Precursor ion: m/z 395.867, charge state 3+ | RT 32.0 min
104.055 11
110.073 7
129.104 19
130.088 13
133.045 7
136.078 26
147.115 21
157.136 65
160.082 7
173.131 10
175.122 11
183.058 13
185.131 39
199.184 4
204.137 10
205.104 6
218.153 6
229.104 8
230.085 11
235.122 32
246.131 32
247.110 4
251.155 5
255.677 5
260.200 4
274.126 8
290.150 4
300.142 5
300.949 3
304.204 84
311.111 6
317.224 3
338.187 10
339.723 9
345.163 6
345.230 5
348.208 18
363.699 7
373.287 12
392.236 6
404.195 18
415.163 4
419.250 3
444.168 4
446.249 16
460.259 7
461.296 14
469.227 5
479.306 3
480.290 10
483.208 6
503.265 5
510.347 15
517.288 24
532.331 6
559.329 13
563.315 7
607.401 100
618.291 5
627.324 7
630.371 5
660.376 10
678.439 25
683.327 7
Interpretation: TVHMVDVNDR, 0.90
Elemental formula: C48H80N16O17S
Stretches of unproven order: T1-H3
Labelled peaks: Imm-M (104.055); Imm-H (110.073); a2 (173.131); y1 (175.122); y2 (290.150); b3 (338.187); y3 (404.195); b4 (469.227); y4 (503.265); y5 (618.291); b6 (683.327)

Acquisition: Experimental condition: material: bacterial cells; medium: meat simulation medium; time: exponential growth phase. The proteins had been digested by trypsin. These are HCD spectra acquired on Q Exactive HF-X.